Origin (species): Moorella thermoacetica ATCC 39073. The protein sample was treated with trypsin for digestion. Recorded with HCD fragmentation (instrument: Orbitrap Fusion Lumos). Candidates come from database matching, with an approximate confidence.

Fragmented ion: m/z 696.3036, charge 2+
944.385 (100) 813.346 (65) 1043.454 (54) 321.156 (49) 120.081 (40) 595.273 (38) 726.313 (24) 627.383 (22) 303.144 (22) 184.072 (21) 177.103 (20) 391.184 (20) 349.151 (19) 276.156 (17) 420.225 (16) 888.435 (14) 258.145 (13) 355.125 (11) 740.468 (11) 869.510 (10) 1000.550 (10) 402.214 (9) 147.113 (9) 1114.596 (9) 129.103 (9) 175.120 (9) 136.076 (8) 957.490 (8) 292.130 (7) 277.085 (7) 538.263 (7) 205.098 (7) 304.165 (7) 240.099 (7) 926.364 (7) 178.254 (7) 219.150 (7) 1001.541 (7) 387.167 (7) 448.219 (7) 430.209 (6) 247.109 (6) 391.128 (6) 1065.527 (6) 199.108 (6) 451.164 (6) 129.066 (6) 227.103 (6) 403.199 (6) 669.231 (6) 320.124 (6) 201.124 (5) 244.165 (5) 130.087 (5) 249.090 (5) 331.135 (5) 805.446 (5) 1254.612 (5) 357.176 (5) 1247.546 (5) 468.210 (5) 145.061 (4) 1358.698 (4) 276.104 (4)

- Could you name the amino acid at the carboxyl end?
  The residue is lysine (K).

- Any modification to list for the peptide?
  No modifications to list.

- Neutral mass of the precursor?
  Take the m/z, subtract 1.00728, multiply what remains by 2, and you get 1390.593 Da.

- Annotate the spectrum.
  147.113,y1
276.156,y2
391.184,y3
595.273,y5
726.313,y6
813.346,y7
944.385,y8
1043.454,y9
1247.546,y11
145.061,b2
349.151,b4
448.219,b5
129.103,y1-H2O
130.087,y1-NH3
258.145,y2-H2O
184.072,b3-H2O
430.209,b5-H2O
321.156,a4
420.225,a5
177.103,int GF-CO
205.098,int GF
276.104,int SMG
292.130,int SGF
304.165,int GFV
320.124,int GFD
451.164,int MGFD
120.081,immonium F

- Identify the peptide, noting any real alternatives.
  1) GSGFVMSMGFDEK: secure, 99%
Probably co-isolated: M[+15.9949]ENMELPLLER, 2+, precursor 695.84. Ions: y1 175.120, b2 277.085, b3 391.128, y5 627.383, y6 740.468, y7 869.510, y8 1000.550, y9 1114.596